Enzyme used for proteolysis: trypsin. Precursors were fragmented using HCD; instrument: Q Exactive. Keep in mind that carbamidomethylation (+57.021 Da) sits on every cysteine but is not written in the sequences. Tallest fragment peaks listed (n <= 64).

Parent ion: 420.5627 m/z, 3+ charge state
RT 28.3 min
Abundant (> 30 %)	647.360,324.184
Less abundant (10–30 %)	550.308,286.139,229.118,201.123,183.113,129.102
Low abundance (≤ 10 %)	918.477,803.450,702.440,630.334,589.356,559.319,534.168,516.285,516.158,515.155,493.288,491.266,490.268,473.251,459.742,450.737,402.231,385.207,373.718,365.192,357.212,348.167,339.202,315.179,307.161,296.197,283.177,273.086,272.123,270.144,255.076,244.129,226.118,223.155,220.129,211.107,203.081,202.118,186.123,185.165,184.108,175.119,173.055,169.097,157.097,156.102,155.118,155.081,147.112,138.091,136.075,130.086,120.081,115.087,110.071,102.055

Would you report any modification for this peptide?
Yes, report oxidation to kynurenine on W10.

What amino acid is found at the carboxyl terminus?
R, that is, arginine.

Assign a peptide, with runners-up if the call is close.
{"EVIDGVPGKW(kyn)R": "90%"}

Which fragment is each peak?
a1 = 102.055; internal GV-CO = 129.102; internal PG = 155.081; internal GV = 157.097; internal DG = 173.055; y1 = 175.119; internal GK = 186.123; a2 = 201.123; b2-H2O = 211.107; b2 = 229.118; internal DGV = 272.123; internal PGK = 283.177; internal IDG = 286.139; y5^2 = 324.184; y2-NH3 = 348.167; y2 = 365.192; y6^2 = 373.718; internal VIDG = 385.207; y7^2 = 402.231; y8-H2O^2 = 450.737; y8^2 = 459.742; internal PGKW(kyn) = 473.251; y3 = 493.288; y9^2 = 516.285; y4 = 550.308; y5-NH3 = 630.334; y5 = 647.360; y7 = 803.450; y8 = 918.477

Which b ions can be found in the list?
b2.